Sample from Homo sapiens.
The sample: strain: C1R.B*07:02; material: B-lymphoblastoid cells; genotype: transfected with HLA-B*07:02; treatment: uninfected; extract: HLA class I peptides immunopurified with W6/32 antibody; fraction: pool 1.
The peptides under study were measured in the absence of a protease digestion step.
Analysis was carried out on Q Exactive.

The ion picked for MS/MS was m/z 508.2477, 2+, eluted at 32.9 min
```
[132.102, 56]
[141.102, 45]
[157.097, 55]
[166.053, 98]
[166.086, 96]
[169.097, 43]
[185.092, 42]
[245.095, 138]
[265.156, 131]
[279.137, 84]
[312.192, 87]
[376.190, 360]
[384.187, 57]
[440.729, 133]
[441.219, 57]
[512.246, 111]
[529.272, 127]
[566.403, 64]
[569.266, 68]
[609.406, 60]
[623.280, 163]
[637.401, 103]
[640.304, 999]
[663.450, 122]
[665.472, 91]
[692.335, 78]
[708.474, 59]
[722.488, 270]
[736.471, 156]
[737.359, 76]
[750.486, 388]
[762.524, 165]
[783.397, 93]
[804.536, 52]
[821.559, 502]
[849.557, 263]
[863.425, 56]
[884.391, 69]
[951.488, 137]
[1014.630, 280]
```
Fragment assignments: y1 = 132.102, y2 = 279.137, y3 = 376.190, b2 = 169.097, b4 = 384.187, b5 = 512.246, b6 = 640.304, b7 = 737.359, b8 = 884.391, y3-64 = 312.192, y7-64 = 783.397, b6-17 = 623.280, a2 = 141.102, PSQQQ internal = 569.266
ID: APSQQQPM[+15.9949]L, probability 99%
Elemental formula: C42H70N12O15S; Monoisotopic mass: 1014.4804 Da; Error: +0.4 ppm; Share of listed intensity explained: 38%; Organism: Homo sapiens; Precursor neutral mass: 1014.481 Da